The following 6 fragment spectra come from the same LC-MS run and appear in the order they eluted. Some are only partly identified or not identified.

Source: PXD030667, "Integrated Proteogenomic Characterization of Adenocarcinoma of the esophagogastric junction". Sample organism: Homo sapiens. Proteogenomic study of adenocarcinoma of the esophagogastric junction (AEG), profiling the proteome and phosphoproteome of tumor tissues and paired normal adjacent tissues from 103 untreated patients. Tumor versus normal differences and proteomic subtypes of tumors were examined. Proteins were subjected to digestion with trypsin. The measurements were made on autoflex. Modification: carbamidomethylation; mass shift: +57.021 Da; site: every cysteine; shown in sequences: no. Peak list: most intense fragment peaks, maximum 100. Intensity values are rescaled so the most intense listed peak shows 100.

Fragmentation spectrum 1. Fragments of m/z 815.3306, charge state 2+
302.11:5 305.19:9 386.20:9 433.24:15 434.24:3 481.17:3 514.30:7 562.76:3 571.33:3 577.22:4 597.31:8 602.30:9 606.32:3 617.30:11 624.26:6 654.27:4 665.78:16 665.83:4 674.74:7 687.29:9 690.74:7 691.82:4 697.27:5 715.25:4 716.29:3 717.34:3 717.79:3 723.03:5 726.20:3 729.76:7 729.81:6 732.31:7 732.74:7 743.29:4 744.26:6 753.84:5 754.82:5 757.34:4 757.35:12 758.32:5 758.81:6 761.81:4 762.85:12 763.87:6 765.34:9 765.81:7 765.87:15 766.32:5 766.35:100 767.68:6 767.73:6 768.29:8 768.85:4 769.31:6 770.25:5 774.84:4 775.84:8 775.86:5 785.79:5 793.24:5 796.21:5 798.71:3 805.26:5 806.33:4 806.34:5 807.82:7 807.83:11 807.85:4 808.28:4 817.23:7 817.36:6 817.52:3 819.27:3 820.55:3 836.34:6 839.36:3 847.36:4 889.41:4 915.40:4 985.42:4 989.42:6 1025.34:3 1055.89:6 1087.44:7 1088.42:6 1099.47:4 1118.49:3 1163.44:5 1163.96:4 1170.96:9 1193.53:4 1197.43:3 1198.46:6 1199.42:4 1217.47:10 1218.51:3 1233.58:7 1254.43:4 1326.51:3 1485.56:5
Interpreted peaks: {"305.19": "y3", "433.24": "y5", "617.30": "y7-H3PO4", "654.27": "b7-H2O", "697.27": "y7-H2O", "732.31": "y8-H3PO4", "766.35": "precursor-H3PO4 2+", "806.33": "precursor-H2O 2+", "915.40": "b9", "1087.44": "y10", "1099.47": "b11-H3PO4", "1118.49": "y11-H3PO4", "1197.43": "b11", "1198.46": "y11-H2O", "1254.43": "b12"}
Likeliest peptide: DGGALEEKDS(ph)DGAASK, 90%
Mods: phosphorylation on S10 | Chemical formula: C61H101N18O32P | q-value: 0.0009

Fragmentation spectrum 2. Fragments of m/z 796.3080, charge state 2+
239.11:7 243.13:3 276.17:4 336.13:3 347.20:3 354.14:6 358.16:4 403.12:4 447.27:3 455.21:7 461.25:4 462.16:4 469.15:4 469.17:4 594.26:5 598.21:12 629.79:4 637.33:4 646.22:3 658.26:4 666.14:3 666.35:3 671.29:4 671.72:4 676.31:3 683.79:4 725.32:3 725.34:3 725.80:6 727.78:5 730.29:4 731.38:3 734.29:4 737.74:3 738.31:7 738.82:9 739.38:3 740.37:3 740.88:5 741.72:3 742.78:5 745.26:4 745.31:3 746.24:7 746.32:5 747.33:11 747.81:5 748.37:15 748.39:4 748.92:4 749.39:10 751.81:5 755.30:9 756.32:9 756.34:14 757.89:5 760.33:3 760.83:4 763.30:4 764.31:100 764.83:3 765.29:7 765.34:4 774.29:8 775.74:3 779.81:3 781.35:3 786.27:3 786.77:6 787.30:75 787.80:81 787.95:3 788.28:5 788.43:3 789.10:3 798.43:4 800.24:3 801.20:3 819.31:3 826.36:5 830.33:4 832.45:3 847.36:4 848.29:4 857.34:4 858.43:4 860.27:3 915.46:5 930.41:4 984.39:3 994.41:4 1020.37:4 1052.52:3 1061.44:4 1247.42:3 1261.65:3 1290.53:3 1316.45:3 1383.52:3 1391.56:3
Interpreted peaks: {"239.11": "b2", "276.17": "y2", "336.13": "b3-H2O", "347.20": "y3", "354.14": "b3", "469.17": "b4", "598.21": "b5", "671.29": "y5-H2O", "727.78": "y12 2+", "745.26": "b6", "746.32": "y6", "747.33": "precursor-H3PO4 2+", "764.31": "precursor-CH4SO 2+", "787.30": "precursor-H2O 2+", "787.80": "precursor-NH3 2+", "847.36": "y7", "930.41": "y8-CH4SO", "994.41": "y8", "1316.45": "b11"}
Likeliest peptide: HTDDEM(ox)TGY(ph)VATR, 80%; else HTDDEM(ox)T(ph)GYVATR, 20%
The fragments leave the site open.

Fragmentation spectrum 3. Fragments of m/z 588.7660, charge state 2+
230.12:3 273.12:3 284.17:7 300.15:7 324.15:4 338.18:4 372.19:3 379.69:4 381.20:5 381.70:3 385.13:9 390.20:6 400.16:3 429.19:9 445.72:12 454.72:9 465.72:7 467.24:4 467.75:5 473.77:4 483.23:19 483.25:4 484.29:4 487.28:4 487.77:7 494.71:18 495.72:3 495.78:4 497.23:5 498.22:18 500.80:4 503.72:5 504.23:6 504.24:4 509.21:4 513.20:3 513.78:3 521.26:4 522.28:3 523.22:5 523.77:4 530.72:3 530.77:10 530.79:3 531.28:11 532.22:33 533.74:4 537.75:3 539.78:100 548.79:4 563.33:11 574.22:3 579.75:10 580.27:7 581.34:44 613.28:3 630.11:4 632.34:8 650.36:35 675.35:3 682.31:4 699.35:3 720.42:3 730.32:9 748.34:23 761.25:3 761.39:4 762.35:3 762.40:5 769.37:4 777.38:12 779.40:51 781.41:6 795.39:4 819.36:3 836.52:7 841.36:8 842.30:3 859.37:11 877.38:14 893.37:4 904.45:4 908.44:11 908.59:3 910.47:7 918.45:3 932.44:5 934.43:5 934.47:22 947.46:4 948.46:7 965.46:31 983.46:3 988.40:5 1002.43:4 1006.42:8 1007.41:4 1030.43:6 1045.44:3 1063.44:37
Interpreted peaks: {"284.17": "y2", "300.15": "b3", "390.20": "y7-H3PO4 2+", "429.19": "b4", "454.72": "y8-H3PO4 2+", "483.23": "y9-H3PO4 2+", "484.29": "y4", "494.71": "y8-H2O 2+", "498.22": "b5-H3PO4", "503.72": "y8 2+", "523.22": "y9-H2O 2+", "532.22": "y9 2+", "539.78": "precursor-H3PO4 2+", "563.33": "y5-H2O", "579.75": "precursor-H2O 2+", "581.34": "y5", "650.36": "y6-H3PO4", "682.31": "b7-H3PO4", "730.32": "y6-H2O", "748.34": "y6", "779.40": "y7-H3PO4", "795.39": "b8-H3PO4", "859.37": "y7-H2O", "877.38": "y7", "893.37": "b8", "908.44": "y8-H3PO4", "932.44": "b9-H3PO4", "965.46": "y9-H3PO4", "988.40": "y8-H2O", "1002.43": "a9", "1006.42": "y8", "1030.43": "b9", "1045.44": "y9-H2O", "1063.44": "y9"}
Likeliest peptide: LGEES(ph)PSLHK, 99%
Mods: phosphorylation on S5 | Chemical formula: C47H78N13O20P | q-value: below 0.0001

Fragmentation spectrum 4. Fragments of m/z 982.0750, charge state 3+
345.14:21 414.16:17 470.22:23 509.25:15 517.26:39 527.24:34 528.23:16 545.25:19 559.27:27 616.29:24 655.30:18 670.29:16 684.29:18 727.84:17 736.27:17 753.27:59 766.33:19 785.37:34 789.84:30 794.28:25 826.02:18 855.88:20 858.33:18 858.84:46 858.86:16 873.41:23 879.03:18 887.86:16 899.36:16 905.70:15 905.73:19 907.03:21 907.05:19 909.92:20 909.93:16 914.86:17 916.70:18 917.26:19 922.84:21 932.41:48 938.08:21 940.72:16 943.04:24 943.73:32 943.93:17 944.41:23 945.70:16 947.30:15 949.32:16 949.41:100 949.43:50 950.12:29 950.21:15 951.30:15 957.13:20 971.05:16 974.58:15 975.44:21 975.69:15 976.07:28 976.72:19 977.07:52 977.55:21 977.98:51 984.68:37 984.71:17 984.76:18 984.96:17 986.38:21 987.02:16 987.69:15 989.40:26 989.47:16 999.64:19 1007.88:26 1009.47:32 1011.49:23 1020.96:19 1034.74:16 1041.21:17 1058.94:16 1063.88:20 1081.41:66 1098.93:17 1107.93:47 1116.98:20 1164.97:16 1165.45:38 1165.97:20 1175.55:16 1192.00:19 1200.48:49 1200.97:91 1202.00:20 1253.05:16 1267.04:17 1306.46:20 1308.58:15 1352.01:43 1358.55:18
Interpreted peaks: {"345.14": "b3", "414.16": "b4-H2O", "517.26": "a5", "527.24": "b5-H2O", "528.23": "b5-NH3", "545.25": "b5", "559.27": "y5", "616.29": "b6", "670.29": "y6-H2O", "753.27": "y12 2+", "858.33": "y14 2+", "932.41": "b16 2+", "949.41": "precursor-H3PO4 3+", "976.07": "precursor-H2O 3+", "986.38": "y16 2+", "1058.94": "y18-H3PO4 2+", "1081.41": "y9", "1098.93": "y18-H2O 2+", "1107.93": "y18 2+", "1164.97": "y19 2+", "1200.48": "y20 2+", "1200.97": "y20 2+ iso1", "1308.58": "b12-H2O"}
Likeliest peptide: TENSLANENQQPIKS(ph)EPES(ph)EGEEPK, 90%
Mods: phosphorylation on S15 and phosphorylation on S19 | Chemical formula: C114H184N32O55P2 | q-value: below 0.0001

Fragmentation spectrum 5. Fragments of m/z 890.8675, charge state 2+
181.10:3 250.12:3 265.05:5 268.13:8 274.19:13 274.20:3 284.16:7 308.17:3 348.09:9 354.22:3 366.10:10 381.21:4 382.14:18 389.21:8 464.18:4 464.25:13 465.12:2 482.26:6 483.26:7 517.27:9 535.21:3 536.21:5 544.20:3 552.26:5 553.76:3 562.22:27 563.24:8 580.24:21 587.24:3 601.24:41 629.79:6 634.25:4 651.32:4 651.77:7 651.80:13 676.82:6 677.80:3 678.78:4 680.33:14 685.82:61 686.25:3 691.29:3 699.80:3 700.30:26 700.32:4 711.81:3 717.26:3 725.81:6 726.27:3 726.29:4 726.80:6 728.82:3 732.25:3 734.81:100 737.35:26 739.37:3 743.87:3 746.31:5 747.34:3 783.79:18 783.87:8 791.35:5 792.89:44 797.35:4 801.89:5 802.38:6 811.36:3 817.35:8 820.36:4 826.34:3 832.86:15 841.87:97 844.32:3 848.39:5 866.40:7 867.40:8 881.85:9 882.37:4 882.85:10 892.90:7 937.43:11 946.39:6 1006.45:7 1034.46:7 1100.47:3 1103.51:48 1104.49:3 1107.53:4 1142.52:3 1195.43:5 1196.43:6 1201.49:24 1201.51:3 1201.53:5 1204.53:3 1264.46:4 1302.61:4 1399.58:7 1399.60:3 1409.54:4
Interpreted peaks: {"274.19": "y2", "284.16": "b3-H3PO4", "348.09": "S(ph)PT-H2O internal", "366.10": "S(ph)PT internal", "381.21": "b4-H3PO4", "382.14": "b3", "389.21": "y3", "464.18": "GYQD internal", "482.26": "b5-H3PO4", "517.27": "y4", "544.20": "y9-NH3 2+", "552.26": "y10-H3PO4 2+", "562.22": "b5-H2O", "580.24": "b5", "601.24": "y10 2+", "651.77": "y11 2+", "680.33": "y5", "691.29": "y12-H2O 2+", "700.30": "y12 2+", "734.81": "y13-H3PO4 2+", "737.35": "y6", "746.31": "b7-H3PO4", "783.79": "y13 2+", "791.35": "y14-H3PO4 2+", "817.35": "b8-H3PO4", "841.87": "precursor-H3PO4 2+", "848.39": "y7-H2O", "866.40": "y7", "867.40": "y7 iso1", "881.85": "precursor-H2O 2+", "937.43": "y8", "946.39": "b9-H3PO4", "1006.45": "y9-H3PO4", "1103.51": "y10-H3PO4", "1201.49": "y10", "1264.46": "b11", "1399.58": "y12"}
Likeliest peptide: TLS(ph)PTPS(ph)AEGYQDVR, 99%
Mods: phosphorylation on S3 and phosphorylation on S7 | Chemical formula: C69H111N19O32P2

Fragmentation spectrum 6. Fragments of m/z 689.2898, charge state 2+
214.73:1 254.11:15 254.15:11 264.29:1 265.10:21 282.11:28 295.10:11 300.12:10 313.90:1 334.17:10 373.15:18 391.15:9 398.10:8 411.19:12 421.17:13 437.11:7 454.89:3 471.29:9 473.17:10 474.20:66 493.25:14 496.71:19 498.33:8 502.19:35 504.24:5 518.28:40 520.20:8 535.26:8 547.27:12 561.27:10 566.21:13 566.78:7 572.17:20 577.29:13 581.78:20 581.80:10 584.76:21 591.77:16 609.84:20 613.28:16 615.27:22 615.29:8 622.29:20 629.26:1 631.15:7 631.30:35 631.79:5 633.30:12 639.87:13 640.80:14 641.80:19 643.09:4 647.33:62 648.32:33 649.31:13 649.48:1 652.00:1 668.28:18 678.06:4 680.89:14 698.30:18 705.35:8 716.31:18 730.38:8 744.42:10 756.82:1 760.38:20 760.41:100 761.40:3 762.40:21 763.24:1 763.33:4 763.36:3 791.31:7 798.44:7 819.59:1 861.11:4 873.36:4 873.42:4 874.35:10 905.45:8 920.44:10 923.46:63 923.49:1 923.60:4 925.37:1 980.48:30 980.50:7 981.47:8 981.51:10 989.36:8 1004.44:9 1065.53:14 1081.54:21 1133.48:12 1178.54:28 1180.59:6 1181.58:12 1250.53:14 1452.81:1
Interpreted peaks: {"300.12": "b3-H3PO4", "334.17": "GYL internal", "398.10": "b3", "437.11": "b4-H2O", "518.28": "y4", "520.20": "b5-H3PO4", "647.33": "y5", "760.41": "y6", "905.45": "y7-H2O", "923.46": "y7", "980.48": "y8", "989.36": "b8", "1004.44": "b9-H3PO4", "1081.54": "y9", "1133.48": "b10-H3PO4"}
Likeliest peptide: ES(ph)TGYLEELEK, 99%
Mods: phosphorylation on S2 | Chemical formula: C56H89N12O26P | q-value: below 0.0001